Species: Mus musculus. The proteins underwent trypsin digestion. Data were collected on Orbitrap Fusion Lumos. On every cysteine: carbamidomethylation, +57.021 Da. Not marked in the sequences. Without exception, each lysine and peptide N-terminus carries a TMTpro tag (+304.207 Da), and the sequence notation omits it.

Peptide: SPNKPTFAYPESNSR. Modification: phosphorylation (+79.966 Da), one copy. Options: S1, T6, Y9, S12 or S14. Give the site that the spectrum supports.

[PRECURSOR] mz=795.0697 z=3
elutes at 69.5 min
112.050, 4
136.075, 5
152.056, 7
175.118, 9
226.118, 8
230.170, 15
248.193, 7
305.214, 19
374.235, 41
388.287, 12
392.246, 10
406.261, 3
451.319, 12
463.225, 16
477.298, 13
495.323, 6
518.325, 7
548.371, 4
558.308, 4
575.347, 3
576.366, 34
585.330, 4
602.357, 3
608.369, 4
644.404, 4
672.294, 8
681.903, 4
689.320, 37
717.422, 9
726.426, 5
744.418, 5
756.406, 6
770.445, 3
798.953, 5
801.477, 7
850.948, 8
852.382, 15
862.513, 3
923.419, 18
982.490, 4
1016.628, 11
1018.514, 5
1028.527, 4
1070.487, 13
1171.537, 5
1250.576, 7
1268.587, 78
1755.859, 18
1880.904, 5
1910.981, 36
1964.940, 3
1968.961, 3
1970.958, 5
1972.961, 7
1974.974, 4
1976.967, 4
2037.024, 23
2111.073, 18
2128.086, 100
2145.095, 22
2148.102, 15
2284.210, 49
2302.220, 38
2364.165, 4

The modification lies on S1, hence S[+79.9663]PNKPTFAYPESNSR. Ion evidence (y12 2+ at 850.948, y10 at 1171.537 and y11 at 1268.587) fits S1, not T6. Checked against y7 at 852.382, y8 at 923.419 and y11 at 1268.587: S1 fits, no fit for Y9. Localization to S1 is in line with y6 at 689.320, y8 at 923.419 and y11 at 1268.587; localization to S12 is not.

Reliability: confident
Annotated peaks:
- 175.118: y1
- 463.225: y4
- 689.320: y6
- 852.382: y7
- 923.419: y8
- 1070.487: y9
- 1171.537: y10
- 1268.587: y11
- 850.948: y12 2+
- 558.308: b4 2+
- 672.294: y6-NH3
- 1250.576: y11-H2O
- 585.330: b3-H3PO4
- 608.369: b6-H3PO4 2+
- 681.903: b7-H3PO4 2+
- 717.422: b8-H3PO4 2+
- 798.953: b9-H3PO4 2+
- 644.404: PNK internal
- 136.075: imm Y
- 305.214: whole tag